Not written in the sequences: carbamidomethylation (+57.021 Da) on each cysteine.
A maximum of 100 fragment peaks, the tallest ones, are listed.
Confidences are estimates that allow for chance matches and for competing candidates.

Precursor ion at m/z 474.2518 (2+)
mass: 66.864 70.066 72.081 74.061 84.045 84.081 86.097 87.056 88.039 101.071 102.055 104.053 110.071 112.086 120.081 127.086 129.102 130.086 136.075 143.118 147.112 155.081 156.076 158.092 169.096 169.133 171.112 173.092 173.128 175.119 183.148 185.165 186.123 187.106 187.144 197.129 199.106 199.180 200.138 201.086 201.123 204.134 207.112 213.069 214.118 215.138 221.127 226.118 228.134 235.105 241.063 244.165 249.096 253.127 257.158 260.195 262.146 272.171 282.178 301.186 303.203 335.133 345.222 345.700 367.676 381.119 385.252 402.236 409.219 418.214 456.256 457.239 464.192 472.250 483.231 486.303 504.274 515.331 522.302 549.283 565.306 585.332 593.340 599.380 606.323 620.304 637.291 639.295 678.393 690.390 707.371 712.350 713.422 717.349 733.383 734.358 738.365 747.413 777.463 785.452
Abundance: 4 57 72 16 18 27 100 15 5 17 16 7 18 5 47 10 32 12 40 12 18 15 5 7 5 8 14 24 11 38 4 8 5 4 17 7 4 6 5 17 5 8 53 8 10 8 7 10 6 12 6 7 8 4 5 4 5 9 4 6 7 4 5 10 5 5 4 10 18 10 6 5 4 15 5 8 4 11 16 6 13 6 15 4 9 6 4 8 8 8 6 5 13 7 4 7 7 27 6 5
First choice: AEGPALFSR
Match confidence: almost certain
Elemental formula: C42H66N12O13; Precursor mass error: +1.9 ppm; Matched intensity: 34%; Backbone bonds with an ion: 6 of 8; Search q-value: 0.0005; Protein's organism: Mus musculus; Precursor neutral mass: 946.489 Da; Residues whose order the peaks leave open: A1-E2, F7-S8
Peak annotations: 175.12: y1 +R, 409.22: y3 +FS, 522.30: y4 +L, 593.34: y5 +A, 690.39: y6 +P, 345.70: y6^2, 747.41: y7 +G, 201.09: b2 +AE, 158.09: y1-NH3, 173.09: a2, 226.12: internal GPA, 70.07: imm. P, 84.05: imm. E-H2O, 86.10: imm. L/I, 102.06: imm. E, 112.09: imm. R-NH3, 120.08: imm. F

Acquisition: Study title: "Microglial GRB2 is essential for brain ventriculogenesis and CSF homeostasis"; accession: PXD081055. The sample was prepared from Mus musculus. Experimental condition: material: whole brain; genotype: wild type (Grb2 fl/fl control). Digestion enzyme: trypsin. MS2 spectra: HCD, acquired on Q Exactive Plus.